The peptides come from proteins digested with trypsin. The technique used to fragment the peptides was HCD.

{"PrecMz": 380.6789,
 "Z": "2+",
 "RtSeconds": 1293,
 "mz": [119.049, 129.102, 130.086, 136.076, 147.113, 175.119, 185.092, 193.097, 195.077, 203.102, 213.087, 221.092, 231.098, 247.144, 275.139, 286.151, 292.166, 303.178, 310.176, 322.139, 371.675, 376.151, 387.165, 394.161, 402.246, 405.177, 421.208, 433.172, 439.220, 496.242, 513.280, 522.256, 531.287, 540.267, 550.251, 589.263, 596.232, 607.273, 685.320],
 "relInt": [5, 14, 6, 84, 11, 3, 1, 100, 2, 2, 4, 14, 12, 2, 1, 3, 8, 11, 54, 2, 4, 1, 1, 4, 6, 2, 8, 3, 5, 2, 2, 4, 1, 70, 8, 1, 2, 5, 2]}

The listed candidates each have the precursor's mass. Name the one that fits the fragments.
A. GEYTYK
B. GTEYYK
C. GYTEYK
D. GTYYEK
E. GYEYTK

C fits best. Ion types: b and y; matched: 2 for A, 2 for B, 6 for C, 3 for D and 3 for E.

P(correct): 0.95
Peak labels:
m/z 129.102: y1-H2O
m/z 130.086: y1-NH3
m/z 136.076: immonium Y
m/z 147.113: y1
m/z 193.097: a2
m/z 203.102: TE-CO internal
m/z 213.087: TE-H2O internal
m/z 221.092: b2
m/z 231.098: TE internal
m/z 292.166: y2-H2O
m/z 310.176: y2
m/z 322.139: b3
m/z 371.675: precursor-H2O(2+)
m/z 376.151: YTE-H2O internal
m/z 394.161: YTE internal
m/z 421.208: y3-H2O
m/z 433.172: b4-H2O
m/z 439.220: y3
m/z 522.256: y4-H2O
m/z 540.267: y4
m/z 596.232: b5-H2O
m/z 685.320: y5-H2O